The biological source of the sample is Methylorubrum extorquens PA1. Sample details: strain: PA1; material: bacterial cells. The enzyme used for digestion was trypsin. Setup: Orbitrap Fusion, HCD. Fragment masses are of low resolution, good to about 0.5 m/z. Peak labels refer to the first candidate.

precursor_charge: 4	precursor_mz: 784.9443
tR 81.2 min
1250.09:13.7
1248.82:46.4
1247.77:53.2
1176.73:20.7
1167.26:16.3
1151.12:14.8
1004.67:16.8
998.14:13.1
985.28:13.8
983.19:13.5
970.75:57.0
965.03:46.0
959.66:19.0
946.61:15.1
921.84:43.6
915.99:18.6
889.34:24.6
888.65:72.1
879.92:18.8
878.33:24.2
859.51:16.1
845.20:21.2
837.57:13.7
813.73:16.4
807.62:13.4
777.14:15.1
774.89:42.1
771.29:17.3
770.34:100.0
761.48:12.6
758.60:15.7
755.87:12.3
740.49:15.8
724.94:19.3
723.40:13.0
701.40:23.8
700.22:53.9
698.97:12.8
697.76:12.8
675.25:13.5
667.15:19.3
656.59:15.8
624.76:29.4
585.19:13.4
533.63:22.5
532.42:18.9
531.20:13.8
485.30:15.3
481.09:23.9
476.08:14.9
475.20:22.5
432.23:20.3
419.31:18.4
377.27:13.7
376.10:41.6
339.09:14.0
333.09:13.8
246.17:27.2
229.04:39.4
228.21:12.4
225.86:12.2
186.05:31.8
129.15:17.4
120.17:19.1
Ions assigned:
mz,ion
120.17,F immonium
229.04,b2+
246.17,y2+
376.10,b3+
377.27,b3+ M+1
419.31,y7++
475.20,b4+
700.22,y6+
701.40,y6+ M+1
777.14,b14++
888.65,b24+++
985.28,y18++ or b18-H2O++
1151.12,b21++
1247.77,y11+
1248.82,y11+ M+1
Peptide: [+43.0058]-GQFVLNQPIKTLGLHTVPVTLHPEVEVK
How sure: moderate, 75%
Alternative assignments: none in contention
Measured neutral mass: 3135.748 Da